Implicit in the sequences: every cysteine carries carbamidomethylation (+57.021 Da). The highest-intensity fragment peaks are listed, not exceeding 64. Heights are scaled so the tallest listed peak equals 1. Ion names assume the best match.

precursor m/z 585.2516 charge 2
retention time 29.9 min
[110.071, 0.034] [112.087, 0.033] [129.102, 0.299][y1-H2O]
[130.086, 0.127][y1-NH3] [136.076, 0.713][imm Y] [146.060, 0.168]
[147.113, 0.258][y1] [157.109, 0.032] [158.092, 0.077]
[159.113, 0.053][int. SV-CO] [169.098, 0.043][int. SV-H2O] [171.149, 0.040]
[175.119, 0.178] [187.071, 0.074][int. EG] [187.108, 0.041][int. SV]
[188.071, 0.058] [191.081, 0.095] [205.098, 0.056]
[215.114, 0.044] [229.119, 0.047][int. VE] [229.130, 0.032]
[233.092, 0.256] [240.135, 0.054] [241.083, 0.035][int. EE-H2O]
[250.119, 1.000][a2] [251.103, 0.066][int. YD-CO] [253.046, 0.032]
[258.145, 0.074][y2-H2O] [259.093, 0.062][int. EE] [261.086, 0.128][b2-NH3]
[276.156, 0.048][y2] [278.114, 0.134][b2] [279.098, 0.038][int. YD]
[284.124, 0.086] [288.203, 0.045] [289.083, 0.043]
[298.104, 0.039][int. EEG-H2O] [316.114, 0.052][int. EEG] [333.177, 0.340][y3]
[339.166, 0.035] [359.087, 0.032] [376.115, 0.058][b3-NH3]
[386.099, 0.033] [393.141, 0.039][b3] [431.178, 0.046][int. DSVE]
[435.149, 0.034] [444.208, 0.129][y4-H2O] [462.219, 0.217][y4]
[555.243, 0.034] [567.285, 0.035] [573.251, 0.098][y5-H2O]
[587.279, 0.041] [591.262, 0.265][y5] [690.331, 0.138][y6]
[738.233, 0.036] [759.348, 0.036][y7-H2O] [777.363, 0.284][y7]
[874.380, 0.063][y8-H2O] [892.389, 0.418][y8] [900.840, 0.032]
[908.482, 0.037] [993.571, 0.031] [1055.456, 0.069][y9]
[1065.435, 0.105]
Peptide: NYDSVEEGEK (secure)
Mods: none | Molecular formula: C48H72N12O22 | Error: +0.2 ppm | Share of listed intensity explained: 75% | Backbone bonds with an ion: 9 of 9 | Order not shown by the fragments: none

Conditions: The sample analysed here came from Homo sapiens. Conditions of this sample: clinical group: histologically normal; time: adult; material: liver; extract: basic reversed-phase peptide fractionation; method: basic reversed-phase fractionation, LTQ Orbitrap Elite; fraction: 08. Fragmentation by HCD.